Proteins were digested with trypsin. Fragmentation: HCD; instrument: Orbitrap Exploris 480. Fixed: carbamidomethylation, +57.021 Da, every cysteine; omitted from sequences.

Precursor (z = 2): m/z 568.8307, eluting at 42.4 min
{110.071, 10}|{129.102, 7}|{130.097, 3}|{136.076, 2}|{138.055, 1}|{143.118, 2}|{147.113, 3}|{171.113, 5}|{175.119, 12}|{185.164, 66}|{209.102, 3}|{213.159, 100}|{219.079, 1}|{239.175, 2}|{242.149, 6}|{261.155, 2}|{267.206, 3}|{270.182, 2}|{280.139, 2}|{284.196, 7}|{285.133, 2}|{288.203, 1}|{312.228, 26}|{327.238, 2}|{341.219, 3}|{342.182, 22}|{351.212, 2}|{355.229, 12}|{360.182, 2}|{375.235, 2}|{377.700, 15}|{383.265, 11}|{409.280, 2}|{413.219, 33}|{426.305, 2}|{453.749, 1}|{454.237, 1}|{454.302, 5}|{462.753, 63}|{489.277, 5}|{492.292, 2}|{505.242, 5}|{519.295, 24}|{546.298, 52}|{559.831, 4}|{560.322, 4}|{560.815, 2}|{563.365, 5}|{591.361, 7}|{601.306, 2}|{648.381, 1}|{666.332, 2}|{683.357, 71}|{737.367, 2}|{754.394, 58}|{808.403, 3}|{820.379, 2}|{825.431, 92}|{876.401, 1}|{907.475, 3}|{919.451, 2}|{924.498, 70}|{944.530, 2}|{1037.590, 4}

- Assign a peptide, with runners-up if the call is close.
  VLVAAHGNSLR
Probability: 99%

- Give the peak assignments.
  175.119 y_1, 288.203 y_2, 375.235 y_3, 489.277 y_4, 546.298 y_5, 683.357 y_6, 342.182 y_6²⁺, 754.394 y_7, 377.700 y_7²⁺, 825.431 y_8, 413.219 y_8²⁺, 924.498 y_9, 462.753 y_9²⁺, 1037.590 y_10, 519.295 y_10²⁺, 213.159 b_2, 312.228 b_3, 383.265 b_4, 454.302 b_5, 591.361 b_6, 648.381 b_7, 666.332 y_6-NH3, 737.367 y_7-NH3, 808.403 y_8-NH3, 907.475 y_9-NH3, 453.749 y_9-H2O²⁺, 454.237 y_9-NH3²⁺, 944.530 b_10-H2O, 185.164 a_2, 426.305 a_5, 563.365 a_6, 143.118 internal-VA-CO, 171.113 internal-VA, 209.102 internal-AH, 242.149 internal-VAA, 280.139 internal-AAH, 284.196 internal-LVA, 110.071 immonium H

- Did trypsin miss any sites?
  It has none.

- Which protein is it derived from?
  2,3-bisphosphoglycerate-dependent phosphoglycerate mutase (gpmA, Q1MMY4, Rhizobium johnstonii), residues 153 to 163 (not unique: other genes encoding it, 2).